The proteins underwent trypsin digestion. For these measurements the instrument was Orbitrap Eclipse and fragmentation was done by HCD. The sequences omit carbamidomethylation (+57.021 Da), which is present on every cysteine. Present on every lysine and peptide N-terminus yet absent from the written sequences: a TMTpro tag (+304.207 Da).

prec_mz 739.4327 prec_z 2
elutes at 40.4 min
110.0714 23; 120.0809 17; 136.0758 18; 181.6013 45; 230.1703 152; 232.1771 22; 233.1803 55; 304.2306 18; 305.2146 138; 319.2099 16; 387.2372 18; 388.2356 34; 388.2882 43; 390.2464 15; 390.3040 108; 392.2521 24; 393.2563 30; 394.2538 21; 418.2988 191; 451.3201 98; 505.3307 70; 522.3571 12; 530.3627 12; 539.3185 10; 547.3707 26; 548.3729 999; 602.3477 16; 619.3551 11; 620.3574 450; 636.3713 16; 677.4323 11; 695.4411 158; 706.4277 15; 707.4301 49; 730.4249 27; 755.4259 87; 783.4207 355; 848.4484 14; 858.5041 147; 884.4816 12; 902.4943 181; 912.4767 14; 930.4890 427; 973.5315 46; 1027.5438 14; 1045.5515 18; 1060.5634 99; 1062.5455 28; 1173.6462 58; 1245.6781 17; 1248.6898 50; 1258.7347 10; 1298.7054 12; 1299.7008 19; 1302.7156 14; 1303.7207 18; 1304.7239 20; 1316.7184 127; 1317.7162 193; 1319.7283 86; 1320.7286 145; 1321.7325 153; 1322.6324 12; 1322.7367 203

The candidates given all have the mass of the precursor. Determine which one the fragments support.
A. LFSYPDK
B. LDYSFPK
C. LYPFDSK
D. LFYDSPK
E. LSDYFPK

The peptide is LSDYFPK (E). Count of matched b and y ions: 4 for A, 8 for B, 4 for C, 6 for D and 12 for E.

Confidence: very strong, 99%
Marked peaks:
120.0809: F immonium
136.0758: Y immonium
305.2146: whole tag
390.3040: a1
418.2988: b1
451.3201: y1
505.3307: b2
530.3627: y2-H2O
548.3729: y2
602.3477: b3-H2O
620.3574: b3
677.4323: y3-H2O
695.4411: y3
730.4249: precursor-H2O 2+
755.4259: a4
783.4207: b4
858.5041: y4
902.4943: a5
912.4767: b5-H2O
930.4890: b5
973.5315: y5
1027.5438: b6
1060.5634: y6